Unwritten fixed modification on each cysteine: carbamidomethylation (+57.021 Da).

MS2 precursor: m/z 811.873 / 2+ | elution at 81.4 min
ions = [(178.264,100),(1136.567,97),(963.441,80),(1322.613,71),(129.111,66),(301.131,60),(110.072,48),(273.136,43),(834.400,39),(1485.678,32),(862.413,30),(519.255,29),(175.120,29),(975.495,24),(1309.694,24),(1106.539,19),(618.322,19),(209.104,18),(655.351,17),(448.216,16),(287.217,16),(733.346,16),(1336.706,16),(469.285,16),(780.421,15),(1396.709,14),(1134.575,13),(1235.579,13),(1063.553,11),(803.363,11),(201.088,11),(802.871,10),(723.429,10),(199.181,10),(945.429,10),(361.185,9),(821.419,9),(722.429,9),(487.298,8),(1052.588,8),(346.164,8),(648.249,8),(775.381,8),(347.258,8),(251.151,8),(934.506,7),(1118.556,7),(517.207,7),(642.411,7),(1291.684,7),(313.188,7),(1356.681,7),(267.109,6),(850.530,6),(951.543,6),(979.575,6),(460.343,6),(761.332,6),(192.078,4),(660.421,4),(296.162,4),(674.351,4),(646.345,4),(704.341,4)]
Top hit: HYSEMISAEMAPTR
Conf.: 0.99
Other possibilities: none close
PTMs: none
Matched intensity: 34%
Bonds covered: 9 of 13
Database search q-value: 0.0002
Protein: Hypothetical conserved protein (RHE_PD00071, Q8KL02)
Species: Rhizobium etli
Observed mass: 1621.731 Da
Residues the ladder does not order: E9-T13
Matched peaks: y1 at 175.120 | y6 at 704.341 | y7 at 775.381 | y8 at 862.413 | y9 at 975.495 | y10 at 1106.539 | y11 at 1235.579 | y12 at 1322.613 | y13 at 1485.678 | b2 at 301.131 | b4 at 517.207 | b5 at 648.249 | b6 at 761.332 | a2 at 273.136 | precursor-H2O^2 at 802.871 | precursor-NH3^2 at 803.363 | immonium H at 110.072

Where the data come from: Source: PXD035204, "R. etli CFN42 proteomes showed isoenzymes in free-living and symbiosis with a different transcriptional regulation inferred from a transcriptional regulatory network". The biological source of the sample is Rhizobium etli CFN 42. Sample details: strain: CFN42; material: bacteroids from root nodules; setting: symbiosis with Phaseolus vulgaris; time: 18 days post-inoculation. Proteins were cut into peptides with trypsin. Peptides were fragmented with HCD and the spectra were recorded on LTQ.